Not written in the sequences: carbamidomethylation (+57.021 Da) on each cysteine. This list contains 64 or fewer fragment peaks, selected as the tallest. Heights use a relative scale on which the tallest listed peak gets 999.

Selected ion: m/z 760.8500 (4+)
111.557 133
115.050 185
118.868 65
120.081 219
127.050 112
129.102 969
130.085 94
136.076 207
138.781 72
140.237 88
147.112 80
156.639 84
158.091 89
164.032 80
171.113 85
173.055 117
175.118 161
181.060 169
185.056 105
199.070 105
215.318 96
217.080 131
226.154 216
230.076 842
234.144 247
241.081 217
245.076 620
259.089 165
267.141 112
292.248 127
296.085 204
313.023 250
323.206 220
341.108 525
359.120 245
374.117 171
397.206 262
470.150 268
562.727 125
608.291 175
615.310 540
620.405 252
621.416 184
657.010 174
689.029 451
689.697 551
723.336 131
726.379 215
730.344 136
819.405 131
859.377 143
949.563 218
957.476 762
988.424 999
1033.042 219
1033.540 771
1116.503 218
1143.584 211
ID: GGDEEENDEPPKVVVTEVKEEDAFYSK isolated at M+1
How sure: toss-up
Other contenders: GGDEEEN(deam)DEPPKVVVTEVKEEDAFYSK, long shot
Either deamidation, or the instrument picked a heavier isotope.
Protein's organism: Homo sapiens
Measured neutral mass: 3039.371 Da (M+1 peak)
Peak annotations (best match): 147.11 [y1 +K], 234.14 [y2 +S], 397.21 [y3 +Y], 615.31 [y5 +AF], 730.34 [y6 +D], 859.38 [y7 +E], 988.42 [y8 +E], 1116.50 [y9 +K], 608.29 [y10 2+ +V], 723.34 [y12 2+ +TE], 1033.04 [y18 2+], 689.03 [y18 3+], 115.05 [b2 +GG], 230.08 [b3 +D], 359.12 [b4 +E], 129.10 [y1-H2O], 130.09 [y1-NH3], 341.11 [b4-H2O], 470.15 [b5-H2O], 173.06 [internal-GD], 217.08 [internal-DE-CO], 226.15 [internal-PK], 241.08 [internal-EE-H2O], 245.08 [internal-DE], 259.09 [internal-EE], 323.21 [internal-PPK], 374.12 [internal-DEE], 620.41 [internal-PPKVVV], 120.08 [imm(F)], 136.08 [imm(Y)], 1033.54 [y18 2+ 13C]

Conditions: Source species: Homo sapiens. Digestion protease: trypsin. How were the ions fragmented? By HCD.